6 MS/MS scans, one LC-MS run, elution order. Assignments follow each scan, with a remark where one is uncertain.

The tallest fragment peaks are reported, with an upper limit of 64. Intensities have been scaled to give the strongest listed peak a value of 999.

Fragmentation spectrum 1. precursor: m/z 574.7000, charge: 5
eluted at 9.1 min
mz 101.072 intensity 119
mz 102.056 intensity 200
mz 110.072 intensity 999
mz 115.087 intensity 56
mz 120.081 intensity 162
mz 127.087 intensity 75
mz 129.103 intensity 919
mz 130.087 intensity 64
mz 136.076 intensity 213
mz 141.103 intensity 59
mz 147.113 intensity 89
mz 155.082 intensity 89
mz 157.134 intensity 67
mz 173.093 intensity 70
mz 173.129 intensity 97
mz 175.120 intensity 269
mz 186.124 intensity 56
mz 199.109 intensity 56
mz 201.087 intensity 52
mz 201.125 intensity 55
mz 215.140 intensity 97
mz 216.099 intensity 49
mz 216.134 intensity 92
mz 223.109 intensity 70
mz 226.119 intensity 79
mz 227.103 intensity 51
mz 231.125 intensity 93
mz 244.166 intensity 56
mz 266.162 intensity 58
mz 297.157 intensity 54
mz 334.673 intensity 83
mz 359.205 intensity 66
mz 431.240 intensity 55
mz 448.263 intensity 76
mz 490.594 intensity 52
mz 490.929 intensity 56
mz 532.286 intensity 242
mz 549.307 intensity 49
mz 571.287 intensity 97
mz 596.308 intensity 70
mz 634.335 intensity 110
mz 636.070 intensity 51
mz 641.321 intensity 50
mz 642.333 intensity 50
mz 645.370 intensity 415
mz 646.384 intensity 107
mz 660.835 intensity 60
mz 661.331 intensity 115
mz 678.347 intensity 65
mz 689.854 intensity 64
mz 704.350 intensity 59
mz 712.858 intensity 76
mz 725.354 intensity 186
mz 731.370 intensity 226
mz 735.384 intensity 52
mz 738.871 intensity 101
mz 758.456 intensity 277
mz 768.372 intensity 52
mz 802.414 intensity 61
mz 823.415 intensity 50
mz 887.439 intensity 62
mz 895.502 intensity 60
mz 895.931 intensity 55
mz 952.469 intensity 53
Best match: ISKHKENLQHTQAEEEAHLLTQQR isolated at M+1
Match probability: 75%
Alternative assignments: ISKHKEN[Deamidated]LQHTQAEEEAHLLTQQR, 5%
The 1 Da shift has two readings: isotope or deamidation.
Interpreted peaks (best match): 110.07 is imm H; 645.37 is y5; 758.46 is y6; 175.12 is y1; 532.29 is y4; 102.06 is imm E; 101.07 is imm Q; 173.13 is a2; 448.26 is y7++; 712.86 is y12++; 887.44 is b15++; 895.50 is y7; 704.35 is b18+++; 201.13 is b2; 895.93 is y15++; 431.24 is y3; 768.37 is y13-NH3++

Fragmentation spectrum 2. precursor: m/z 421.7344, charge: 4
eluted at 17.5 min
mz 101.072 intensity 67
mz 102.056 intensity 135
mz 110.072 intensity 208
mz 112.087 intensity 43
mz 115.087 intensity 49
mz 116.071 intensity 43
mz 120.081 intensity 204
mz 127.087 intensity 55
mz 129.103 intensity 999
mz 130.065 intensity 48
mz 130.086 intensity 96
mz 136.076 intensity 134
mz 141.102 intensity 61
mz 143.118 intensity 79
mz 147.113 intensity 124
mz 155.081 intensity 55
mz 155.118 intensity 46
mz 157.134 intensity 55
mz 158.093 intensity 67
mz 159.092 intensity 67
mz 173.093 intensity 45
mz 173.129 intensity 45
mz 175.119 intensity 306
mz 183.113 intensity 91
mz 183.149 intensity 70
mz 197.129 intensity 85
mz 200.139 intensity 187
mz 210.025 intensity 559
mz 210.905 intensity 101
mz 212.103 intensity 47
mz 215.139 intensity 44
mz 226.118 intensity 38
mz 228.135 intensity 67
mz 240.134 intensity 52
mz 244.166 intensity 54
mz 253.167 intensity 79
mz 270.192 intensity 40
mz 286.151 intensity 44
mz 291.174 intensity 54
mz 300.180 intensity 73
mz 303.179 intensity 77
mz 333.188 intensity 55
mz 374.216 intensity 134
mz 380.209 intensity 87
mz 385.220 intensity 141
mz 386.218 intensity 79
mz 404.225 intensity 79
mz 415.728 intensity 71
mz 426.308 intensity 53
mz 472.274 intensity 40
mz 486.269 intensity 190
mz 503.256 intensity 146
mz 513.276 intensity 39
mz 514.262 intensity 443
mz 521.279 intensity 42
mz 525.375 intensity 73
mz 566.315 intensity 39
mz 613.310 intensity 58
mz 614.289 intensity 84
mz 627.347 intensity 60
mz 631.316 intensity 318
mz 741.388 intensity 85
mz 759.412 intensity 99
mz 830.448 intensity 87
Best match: LRDEINLAKQEAQR
Match probability: 99%
Interpreted peaks: 514.26 is b4; 631.32 is y5; 175.12 is y1; 486.27 is a4; 503.26 is y4; 385.22 is b3; 102.06 is imm E; 374.22 is y3; 759.41 is y6; 380.21 is y6++; 830.45 is y7; 741.39 is b6; 614.29 is y5-NH3; 253.17 is b2-NH3; 303.18 is y2; 415.73 is y7++; 158.09 is y1-NH3; 101.07 is imm Q; 627.35 is b5; 613.31 is y5-H2O; 127.09 is b2-NH3++; 286.15 is y2-NH3; 112.09 is imm R-NH3; 472.27 is y8++; 270.19 is b2

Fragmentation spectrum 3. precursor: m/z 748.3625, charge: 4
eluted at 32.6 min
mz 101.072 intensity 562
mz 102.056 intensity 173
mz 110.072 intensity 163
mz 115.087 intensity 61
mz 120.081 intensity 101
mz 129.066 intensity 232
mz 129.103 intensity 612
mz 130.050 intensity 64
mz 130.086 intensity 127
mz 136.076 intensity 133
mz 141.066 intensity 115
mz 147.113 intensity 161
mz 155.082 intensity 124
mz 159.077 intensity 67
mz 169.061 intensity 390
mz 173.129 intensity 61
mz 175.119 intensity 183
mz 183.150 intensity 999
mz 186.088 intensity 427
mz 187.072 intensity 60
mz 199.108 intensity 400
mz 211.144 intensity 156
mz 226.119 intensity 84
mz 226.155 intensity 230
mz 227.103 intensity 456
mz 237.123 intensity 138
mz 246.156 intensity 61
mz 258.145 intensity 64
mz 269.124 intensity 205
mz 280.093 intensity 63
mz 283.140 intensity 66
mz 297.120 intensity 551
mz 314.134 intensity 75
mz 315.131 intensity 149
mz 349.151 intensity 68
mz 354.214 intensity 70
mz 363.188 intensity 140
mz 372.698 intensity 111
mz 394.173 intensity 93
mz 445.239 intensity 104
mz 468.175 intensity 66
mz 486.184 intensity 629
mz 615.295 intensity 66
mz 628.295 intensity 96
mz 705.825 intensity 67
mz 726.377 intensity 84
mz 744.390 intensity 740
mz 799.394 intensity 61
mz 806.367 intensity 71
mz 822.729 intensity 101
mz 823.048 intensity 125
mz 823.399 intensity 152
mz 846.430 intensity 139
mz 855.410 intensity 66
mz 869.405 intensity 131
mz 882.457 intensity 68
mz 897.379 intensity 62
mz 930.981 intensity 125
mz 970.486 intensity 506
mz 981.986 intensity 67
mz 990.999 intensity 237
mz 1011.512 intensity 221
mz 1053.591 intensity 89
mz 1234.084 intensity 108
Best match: EGQPIPESGDPKGTPKSDAEPEPGNLSEK
Match probability: 90%
Interpreted peaks: 744.39 is y7; 486.18 is int PESGD; 129.10 is y1-H2O; 101.07 is imm Q; 297.12 is b3-H2O; 970.49 is y9; 169.06 is b2-H2O; 991.00 is y19++; 269.12 is int PGN; 102.06 is a1; 147.11 is y1; 315.13 is b3; 363.19 is y3; 130.09 is y1-NH3; 372.70 is y7++; 822.73 is y24+++; 628.30 is int PKSDAE; 394.17 is b4-H2O; 726.38 is y7-H2O; 314.13 is int PES; 981.99 is y19-H2O++; 159.08 is a2; 283.14 is int GQP; 258.15 is y2-H2O; 799.39 is y15++; 187.07 is b2

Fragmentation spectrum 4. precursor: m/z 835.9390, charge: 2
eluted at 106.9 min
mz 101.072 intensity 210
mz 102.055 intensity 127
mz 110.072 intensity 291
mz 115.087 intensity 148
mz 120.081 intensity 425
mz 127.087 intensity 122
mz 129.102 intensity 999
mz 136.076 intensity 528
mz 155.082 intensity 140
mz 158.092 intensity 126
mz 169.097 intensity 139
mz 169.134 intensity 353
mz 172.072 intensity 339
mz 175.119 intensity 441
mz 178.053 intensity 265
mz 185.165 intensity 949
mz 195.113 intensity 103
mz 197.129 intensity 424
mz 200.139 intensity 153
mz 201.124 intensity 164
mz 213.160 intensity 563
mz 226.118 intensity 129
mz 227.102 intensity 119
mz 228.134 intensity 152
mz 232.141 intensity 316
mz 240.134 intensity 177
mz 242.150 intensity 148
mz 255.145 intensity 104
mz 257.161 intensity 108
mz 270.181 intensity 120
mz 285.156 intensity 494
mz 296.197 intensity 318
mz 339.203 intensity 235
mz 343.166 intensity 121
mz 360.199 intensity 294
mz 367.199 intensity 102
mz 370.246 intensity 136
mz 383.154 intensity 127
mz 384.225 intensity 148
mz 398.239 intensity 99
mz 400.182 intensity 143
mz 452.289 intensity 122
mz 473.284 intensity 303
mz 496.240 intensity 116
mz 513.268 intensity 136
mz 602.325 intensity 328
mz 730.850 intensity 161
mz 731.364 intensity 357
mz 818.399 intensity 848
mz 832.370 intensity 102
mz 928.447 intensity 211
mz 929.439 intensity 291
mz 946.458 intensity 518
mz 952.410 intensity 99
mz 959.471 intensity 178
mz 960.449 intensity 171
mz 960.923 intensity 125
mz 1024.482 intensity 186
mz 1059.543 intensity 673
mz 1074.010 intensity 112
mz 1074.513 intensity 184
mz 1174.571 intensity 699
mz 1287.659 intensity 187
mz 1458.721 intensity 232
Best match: VLGNLDLQSEEIQGR
Match probability: 99%
Interpreted peaks: 185.17 is a2; 818.40 is y7; 1174.57 is y10; 1059.54 is y9; 213.16 is b2; 946.46 is y8; 285.16 is int LGN; 175.12 is y1; 731.36 is y6; 172.07 is int GN; 602.33 is y5; 232.14 is y2; 473.28 is y4; 360.20 is y3; 929.44 is y8-NH3; 1458.72 is y13; 928.45 is y8-H2O; 101.07 is imm Q; 1287.66 is y11; 200.14 is int NL-CO; 228.13 is int NL; 384.23 is b4; 242.15 is int LQ; 400.18 is int GNLD; 102.06 is imm E; 158.09 is y1-NH3; 270.18 is b3; 367.20 is b4-NH3; 398.24 is int LGNL

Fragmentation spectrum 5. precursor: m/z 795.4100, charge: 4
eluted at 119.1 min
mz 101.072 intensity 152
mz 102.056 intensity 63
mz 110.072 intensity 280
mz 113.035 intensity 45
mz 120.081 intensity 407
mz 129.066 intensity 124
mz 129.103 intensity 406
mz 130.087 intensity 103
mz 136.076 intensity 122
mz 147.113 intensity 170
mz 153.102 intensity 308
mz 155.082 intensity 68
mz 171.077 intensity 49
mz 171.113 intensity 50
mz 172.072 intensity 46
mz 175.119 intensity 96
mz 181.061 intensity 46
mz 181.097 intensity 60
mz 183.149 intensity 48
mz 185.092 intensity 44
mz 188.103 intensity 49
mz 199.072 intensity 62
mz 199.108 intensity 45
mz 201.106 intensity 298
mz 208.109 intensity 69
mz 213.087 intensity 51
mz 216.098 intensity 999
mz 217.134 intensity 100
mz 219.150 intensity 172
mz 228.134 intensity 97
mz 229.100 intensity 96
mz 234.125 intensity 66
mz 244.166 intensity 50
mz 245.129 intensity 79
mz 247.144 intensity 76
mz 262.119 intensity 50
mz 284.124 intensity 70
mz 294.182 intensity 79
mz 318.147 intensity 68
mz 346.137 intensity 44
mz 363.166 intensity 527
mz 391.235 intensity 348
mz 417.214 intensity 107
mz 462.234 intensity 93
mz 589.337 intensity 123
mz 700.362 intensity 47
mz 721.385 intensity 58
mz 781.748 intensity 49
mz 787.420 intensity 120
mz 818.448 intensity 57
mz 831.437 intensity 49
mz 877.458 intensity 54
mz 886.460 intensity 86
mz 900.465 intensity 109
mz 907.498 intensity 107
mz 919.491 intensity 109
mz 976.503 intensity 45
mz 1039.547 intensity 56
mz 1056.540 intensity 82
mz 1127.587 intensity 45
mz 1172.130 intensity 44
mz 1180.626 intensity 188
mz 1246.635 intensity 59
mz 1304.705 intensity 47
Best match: TNFVQPMPGEGLRPSLPTQAHTTQPTPFK isolated at M+1
Match probability: 90%
Interpreted peaks: 216.10 is b2; 363.17 is b3; 120.08 is imm F; 129.10 is y1-H2O; 391.24 is y3; 201.11 is int PM-CO; 110.07 is imm H; 1180.63 is y22++; 219.15 is int FV-CO; 147.11 is y1; 101.07 is imm Q; 589.34 is y5; 787.42 is y22+++; 919.49 is y8; 130.09 is y1-NH3; 217.13 is int PF-CO; 228.13 is int VQ; 229.10 is int PM; 462.23 is b4; 1056.54 is y9; 245.13 is int PF; 294.18 is y2; 247.14 is int FV; 284.12 is int PGE; 155.08 is int PG; 234.13 is int NF-CO; 102.06 is imm E; 199.07 is b2-NH3; 181.10 is int PT-H2O; 818.45 is y7; 262.12 is int NF; 171.11 is int GL; 188.10 is a2; 700.36 is y6-NH3; 1127.59 is y10; 199.11 is int PT; 346.14 is b3-NH3; 185.09 is int PS

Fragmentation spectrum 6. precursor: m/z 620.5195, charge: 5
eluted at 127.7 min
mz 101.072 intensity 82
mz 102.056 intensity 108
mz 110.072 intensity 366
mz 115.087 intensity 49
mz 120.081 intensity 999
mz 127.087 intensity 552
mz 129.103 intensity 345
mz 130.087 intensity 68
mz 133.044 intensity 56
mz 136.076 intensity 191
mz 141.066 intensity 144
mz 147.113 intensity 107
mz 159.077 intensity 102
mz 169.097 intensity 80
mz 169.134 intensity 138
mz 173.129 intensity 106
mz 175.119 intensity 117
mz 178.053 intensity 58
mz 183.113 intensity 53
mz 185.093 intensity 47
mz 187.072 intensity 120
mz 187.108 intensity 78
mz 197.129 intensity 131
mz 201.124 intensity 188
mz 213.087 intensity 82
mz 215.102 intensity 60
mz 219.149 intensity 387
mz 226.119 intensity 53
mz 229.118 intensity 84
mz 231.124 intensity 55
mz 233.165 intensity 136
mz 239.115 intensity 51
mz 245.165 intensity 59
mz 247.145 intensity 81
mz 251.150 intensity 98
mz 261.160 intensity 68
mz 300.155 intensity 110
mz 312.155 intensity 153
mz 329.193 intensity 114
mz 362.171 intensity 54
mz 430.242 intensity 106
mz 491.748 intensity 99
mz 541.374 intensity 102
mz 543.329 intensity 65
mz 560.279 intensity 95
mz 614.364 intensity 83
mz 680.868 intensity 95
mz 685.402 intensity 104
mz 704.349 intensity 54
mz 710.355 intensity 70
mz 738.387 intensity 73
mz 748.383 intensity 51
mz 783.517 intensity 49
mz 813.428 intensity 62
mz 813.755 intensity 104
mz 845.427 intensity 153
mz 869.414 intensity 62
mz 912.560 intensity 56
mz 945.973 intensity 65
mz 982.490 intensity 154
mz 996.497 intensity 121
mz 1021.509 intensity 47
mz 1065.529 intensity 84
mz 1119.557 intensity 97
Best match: ADIFVDPVLHTAC[Carbamidomethyl]ALDIKHHC[Carbamidomethyl]AAITPGR
Match probability: 99%
Interpreted peaks: 120.08 is imm F; 219.15 is int FV-CO; 110.07 is imm H; 201.12 is int DI-CO; 982.49 is y9; 312.16 is int VDP; 845.43 is y8; 169.13 is int PV-CO; 233.17 is int IF-CO; 197.13 is int PV; 996.50 is y18++; 187.07 is b2; 175.12 is y1; 329.19 is y3; 300.16 is b3; 430.24 is y4; 685.40 is y7; 159.08 is a2; 491.75 is y9++; 251.15 is int LH; 1119.56 is y10; 680.87 is y12++; 560.28 is y10++; 229.12 is int DI; 614.36 is y6; 213.09 is int DP; 247.15 is int FV; 187.11 is int VD-CO; 738.39 is y13++; 710.36 is y19+++; 261.16 is int IF; 945.97 is y17++; 543.33 is y5; 813.43 is y22+++; 215.10 is int VD; 133.04 is imm C(cam); 362.17 is int FVD; 239.12 is int HT; 185.09 is int DP-CO

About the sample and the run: The sample is from Homo sapiens. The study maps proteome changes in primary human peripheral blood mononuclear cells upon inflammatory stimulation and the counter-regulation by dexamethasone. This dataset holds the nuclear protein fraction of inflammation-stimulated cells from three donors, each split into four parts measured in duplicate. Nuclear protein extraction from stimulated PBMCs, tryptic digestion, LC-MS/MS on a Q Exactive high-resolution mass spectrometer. The sample: material: peripheral blood mononuclear cells; treatment: inflammatory stimulation; extract: nuclear proteins; method: Q Exactive LC-MS/MS. enzyme=trypsin. Fragmented by HCD.